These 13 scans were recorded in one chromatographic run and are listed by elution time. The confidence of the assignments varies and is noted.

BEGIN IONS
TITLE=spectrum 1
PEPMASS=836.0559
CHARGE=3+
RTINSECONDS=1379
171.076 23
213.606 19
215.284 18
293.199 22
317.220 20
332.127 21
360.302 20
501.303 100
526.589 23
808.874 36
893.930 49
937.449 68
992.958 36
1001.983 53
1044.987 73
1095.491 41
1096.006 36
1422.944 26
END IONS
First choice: AASSTSQSGLSNSSHNC(+57.02)SNKPSIGK, 90%
Modifications: carbamidomethylation on C17; Explained intensity: 62%
Explained peaks: y3 at 317.220, y5 at 501.303, y15²⁺ at 808.874, y17²⁺ at 893.930, y18²⁺ at 937.449, y19-NH3²⁺ at 992.958, y20²⁺ at 1044.987, b22²⁺ at 1095.491

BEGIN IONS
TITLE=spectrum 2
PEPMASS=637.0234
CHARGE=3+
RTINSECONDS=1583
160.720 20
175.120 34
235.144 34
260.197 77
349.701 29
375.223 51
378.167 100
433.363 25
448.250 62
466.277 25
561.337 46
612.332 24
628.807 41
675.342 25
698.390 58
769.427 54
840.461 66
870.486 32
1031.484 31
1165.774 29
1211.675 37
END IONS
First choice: TKPRPSAVTTTAHLATTR, 90%
Modifications: none; Explained intensity: 49%
Explained peaks: y1 at 175.120, y6²⁺ at 349.701, y4 at 448.250, b4-NH3 at 466.277, y5 at 561.337, y6 at 698.390, y7 at 769.427, y16²⁺ at 840.461, y8 at 870.486, b12 at 1211.675

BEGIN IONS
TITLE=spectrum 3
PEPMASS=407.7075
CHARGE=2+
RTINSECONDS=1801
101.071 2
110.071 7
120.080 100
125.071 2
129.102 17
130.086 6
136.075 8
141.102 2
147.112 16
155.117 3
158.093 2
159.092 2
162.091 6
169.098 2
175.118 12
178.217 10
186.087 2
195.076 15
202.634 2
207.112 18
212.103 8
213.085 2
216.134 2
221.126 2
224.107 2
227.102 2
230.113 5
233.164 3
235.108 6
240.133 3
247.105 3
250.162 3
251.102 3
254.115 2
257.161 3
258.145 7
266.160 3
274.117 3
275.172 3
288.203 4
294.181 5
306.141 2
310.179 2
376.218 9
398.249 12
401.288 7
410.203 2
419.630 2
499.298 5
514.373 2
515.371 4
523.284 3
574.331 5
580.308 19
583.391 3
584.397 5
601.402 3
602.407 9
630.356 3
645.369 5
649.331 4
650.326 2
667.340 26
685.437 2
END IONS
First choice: FSGFTQK, 99%
Modifications: none; Explained intensity: 57%
Explained peaks: Q immonium at 101.071, F immonium at 120.080, y1-H2O at 129.102, y1-NH3 at 130.086, y1 at 147.112, a2 at 207.112, internal-TQ-H2O at 212.103, internal-TQ at 230.113, b2 at 235.108, y2-H2O at 257.161, y2-NH3 at 258.145, b3-H2O at 274.117, y2 at 275.172, y3 at 376.218, y4 at 523.284, y5 at 580.308, y6-H2O at 649.331, y6 at 667.340

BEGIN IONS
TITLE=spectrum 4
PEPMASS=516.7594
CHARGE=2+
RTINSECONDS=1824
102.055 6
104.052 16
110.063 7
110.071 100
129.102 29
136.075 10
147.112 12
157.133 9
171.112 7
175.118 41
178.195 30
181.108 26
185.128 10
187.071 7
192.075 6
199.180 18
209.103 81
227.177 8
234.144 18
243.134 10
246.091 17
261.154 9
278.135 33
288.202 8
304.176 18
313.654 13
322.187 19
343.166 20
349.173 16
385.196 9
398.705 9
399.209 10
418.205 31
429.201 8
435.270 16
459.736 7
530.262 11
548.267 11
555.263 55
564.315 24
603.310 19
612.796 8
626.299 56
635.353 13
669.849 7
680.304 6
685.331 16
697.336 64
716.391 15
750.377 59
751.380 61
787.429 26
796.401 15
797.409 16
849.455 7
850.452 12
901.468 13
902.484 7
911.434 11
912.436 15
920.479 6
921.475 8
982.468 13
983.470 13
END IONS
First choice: MNALNEVNK, 90%
Modifications: none; Explained intensity: 13%
Explained peaks: E immonium at 102.055, M immonium at 104.052, y1-H2O at 129.102, y1 at 147.112, b2 at 246.091, y2 at 261.154, y5 at 603.310, y6 at 716.391, y7 at 787.429, y8 at 901.468
Apparently also in the isolation window: HALLEADVAAHQDR, 3+, precursor 515.93. Ions: y1 at 175.118, b2 at 209.103, b3 at 322.187, y3 at 418.205, b4 at 435.270, y4 at 555.263, b5 at 564.315, y5 at 626.299, b6 at 635.353, y6 at 697.336, b7 at 750.377, y7 at 796.401, y8 at 911.434, b9 at 920.479, y9 at 982.468

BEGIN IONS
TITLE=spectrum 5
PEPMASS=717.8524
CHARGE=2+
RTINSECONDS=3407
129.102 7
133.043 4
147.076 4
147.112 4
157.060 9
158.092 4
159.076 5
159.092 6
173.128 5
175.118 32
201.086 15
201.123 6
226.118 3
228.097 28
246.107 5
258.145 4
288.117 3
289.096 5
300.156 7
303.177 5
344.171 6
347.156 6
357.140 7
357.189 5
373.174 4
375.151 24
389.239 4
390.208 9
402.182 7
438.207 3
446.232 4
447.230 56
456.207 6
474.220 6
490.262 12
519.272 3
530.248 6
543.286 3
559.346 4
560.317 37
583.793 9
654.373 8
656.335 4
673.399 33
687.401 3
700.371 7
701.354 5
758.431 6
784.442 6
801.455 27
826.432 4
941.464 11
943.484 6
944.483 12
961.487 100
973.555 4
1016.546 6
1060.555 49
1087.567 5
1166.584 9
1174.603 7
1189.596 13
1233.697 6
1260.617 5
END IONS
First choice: SSAEVC(+57.02)QLLGSQR, 99%
Modifications: carbamidomethylation on C6; Explained intensity: 72%
Explained peaks: C(cam) immonium at 133.043, a2 at 147.076, b2-H2O at 157.060, y1-NH3 at 158.092, internal-SA at 159.076, y1 at 175.118, internal-AE at 201.086, b3-H2O at 228.097, b3 at 246.107, internal-LGS at 258.145, internal-SAE at 288.117, internal-C(+57.02)Q at 289.096, internal-AEV at 300.156, y2 at 303.177, a4 at 347.156, b4-H2O at 357.140, b4 at 375.151, y3 at 390.208, internal-C(+57.02)QL at 402.182, y4 at 447.230, b5-H2O at 456.207, b5 at 474.220, y5-NH3 at 543.286, y5 at 560.317, y6 at 673.399, y7 at 801.455, y8-H2O at 943.484, y8 at 961.487, y9 at 1060.555, y10 at 1189.596

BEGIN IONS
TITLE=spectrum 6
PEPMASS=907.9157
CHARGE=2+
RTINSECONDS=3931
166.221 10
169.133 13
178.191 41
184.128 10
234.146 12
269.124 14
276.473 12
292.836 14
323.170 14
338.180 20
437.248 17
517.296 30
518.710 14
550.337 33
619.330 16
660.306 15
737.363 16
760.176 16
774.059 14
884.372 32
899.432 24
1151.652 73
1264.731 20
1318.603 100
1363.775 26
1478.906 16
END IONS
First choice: NGPVEPSHLWEAYC(+57.02)R, 60%
Explained peaks: b3 at 269.124, internal-SHL at 338.180, y6 at 884.372, y10 at 1318.603

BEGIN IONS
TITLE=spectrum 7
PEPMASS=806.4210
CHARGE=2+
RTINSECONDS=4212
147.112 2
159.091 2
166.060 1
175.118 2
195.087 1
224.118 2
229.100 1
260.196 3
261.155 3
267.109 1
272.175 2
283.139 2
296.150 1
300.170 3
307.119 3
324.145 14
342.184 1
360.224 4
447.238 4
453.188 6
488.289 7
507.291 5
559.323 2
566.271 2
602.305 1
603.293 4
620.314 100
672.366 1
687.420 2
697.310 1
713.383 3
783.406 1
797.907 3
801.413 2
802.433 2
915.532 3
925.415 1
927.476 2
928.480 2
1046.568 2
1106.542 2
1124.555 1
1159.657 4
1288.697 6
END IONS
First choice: WAFTPLHEAAQKGR, 90%
Modifications: none; Explained intensity: 12%
Explained peaks: W immonium at 159.091, y1 at 175.118, y4 at 488.289, y5 at 559.323, b5 at 603.293, y13²⁺ at 713.383, precursor-NH3²⁺ at 797.907, b10-H2O at 1106.542, b10 at 1124.555

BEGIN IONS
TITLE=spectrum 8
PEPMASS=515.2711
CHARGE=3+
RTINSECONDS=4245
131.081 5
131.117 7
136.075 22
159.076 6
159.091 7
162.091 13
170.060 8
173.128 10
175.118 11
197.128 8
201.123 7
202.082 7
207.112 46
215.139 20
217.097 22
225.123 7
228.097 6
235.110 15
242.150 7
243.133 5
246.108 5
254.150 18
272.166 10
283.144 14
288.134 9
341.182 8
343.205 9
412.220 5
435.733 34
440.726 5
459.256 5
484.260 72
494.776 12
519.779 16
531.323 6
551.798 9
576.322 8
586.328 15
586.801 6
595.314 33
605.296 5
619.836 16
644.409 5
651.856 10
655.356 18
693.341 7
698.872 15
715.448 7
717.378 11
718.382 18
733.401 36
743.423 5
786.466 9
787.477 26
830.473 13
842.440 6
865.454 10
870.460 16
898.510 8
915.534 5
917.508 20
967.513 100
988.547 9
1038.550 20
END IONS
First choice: FSASLAPHFNSLPR, 99%
Modifications: none; Explained intensity: 56%
Explained peaks: internal-SA-CO at 131.081, internal-SA at 159.076, internal-SL-CO at 173.128, y1 at 175.118, internal-SL at 201.123, internal-NS at 202.082, a2 at 207.112, b2-H2O at 217.097, internal-SAS-H2O at 228.097, b2 at 235.110, internal-SAS at 246.108, b3-H2O at 288.134, internal-NSLP at 412.220, y7²⁺ at 435.733, y8²⁺ at 484.260, y9²⁺ at 519.779, y10²⁺ at 576.322, y5 at 586.328, y11²⁺ at 619.836, y12²⁺ at 655.356, y13²⁺ at 698.872, y6 at 733.401, y7 at 870.460, y8 at 967.513, y9 at 1038.550

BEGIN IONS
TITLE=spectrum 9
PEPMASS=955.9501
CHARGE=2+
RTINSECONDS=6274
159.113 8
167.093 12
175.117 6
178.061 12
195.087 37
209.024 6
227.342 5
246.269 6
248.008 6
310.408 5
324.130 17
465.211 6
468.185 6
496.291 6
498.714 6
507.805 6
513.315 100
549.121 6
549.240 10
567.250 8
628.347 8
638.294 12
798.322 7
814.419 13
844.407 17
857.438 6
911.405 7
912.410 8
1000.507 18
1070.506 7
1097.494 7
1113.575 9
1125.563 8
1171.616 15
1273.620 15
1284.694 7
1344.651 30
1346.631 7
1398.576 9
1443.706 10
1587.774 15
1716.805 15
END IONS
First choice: GHEGSVAC(+57.02)LWWDPIQR, 99%
Modifications: carbamidomethylation on C8; Explained intensity: 74%
Explained peaks: a2 at 167.093, y1 at 175.117, b2 at 195.087, b3 at 324.130, b5 at 468.185, y4-NH3 at 496.291, y4 at 513.315, b10²⁺ at 549.240, b6 at 567.250, y5 at 628.347, b7 at 638.294, b8 at 798.322, y6 at 814.419, b9 at 911.405, b9+i at 912.410, y7 at 1000.507, b10 at 1097.494, y8 at 1113.575, y9 at 1273.620, y10 at 1344.651, b12 at 1398.576, y11 at 1443.706, y13 at 1587.774, y14 at 1716.805

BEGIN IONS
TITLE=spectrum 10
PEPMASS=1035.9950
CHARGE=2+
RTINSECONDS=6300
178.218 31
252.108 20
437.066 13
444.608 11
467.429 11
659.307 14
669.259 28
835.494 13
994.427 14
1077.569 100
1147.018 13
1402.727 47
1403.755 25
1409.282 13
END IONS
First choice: HNTNSDPLDPSFPVEFVR, 60%
Explained peaks: b2 at 252.108, b6 at 669.259, b9 at 994.427, y9 at 1077.569, y12 at 1402.727

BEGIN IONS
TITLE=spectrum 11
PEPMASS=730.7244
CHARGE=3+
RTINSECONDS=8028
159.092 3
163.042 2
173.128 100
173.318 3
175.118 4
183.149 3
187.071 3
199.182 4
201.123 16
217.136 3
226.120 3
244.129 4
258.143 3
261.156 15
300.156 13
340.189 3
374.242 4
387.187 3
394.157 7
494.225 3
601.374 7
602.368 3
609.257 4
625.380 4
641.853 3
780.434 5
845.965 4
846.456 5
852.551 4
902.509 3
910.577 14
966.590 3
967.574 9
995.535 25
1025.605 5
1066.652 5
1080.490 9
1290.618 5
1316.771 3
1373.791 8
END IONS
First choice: TVGEIMWGYKDPLVNLINK, 99%
Modifications: none; Explained intensity: 73%
Explained peaks: W immonium at 159.092, a2 at 173.128, internal-GE at 187.071, b2 at 201.123, y2-NH3 at 244.129, b3 at 258.143, y2 at 261.156, internal-GEI at 300.156, y3 at 374.242, b4 at 387.187, y5 at 601.374, y13²⁺ at 780.434, y14²⁺ at 845.965, y15²⁺ at 902.509, y8 at 910.577, y17²⁺ at 995.535, y9 at 1025.605, y11 at 1316.771, y12 at 1373.791

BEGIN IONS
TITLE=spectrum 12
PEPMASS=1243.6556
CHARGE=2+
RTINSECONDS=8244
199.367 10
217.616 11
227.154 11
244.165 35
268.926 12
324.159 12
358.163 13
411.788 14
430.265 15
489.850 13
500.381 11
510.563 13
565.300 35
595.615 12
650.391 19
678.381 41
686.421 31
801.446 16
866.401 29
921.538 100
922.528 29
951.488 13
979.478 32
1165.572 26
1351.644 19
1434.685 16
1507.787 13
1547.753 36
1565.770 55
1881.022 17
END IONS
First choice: LVEQHGSDIWWTLPPEQLLPK, 90%
Modifications: none; Explained intensity: 62%
Explained peaks: y2 at 244.165, internal-PPEQL at 565.300, internal-PPEQLL at 678.381, b8 at 866.401, y8 at 921.538, a9 at 951.488, b9 at 979.478, b10 at 1165.572, b11 at 1351.644, b12-H2O at 1434.685, b13-H2O at 1547.753, b13 at 1565.770

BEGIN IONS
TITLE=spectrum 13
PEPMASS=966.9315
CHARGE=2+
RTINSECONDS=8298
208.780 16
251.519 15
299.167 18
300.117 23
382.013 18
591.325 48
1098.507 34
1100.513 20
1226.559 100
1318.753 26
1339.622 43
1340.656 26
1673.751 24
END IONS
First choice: YPDSMLGAMFGGDFPTAR, 60%
Explained peaks: internal-PDS at 300.117, y5 at 591.325, y10 at 1098.507, y12 at 1226.559, y13 at 1339.622

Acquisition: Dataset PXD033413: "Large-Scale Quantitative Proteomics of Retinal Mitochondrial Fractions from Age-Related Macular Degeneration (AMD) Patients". This sample is of Homo sapiens origin. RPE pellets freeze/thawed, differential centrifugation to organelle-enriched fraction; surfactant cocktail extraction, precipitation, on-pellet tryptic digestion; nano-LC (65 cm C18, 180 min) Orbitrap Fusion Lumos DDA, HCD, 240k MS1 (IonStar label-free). Experimental condition: material: retinal pigment epithelium, organelle-enriched fraction; clinical group: early AMD (Minnesota Grading System stage 2). Proteolytic enzyme: trypsin. The mass spectrometer was Orbitrap Fusion Lumos.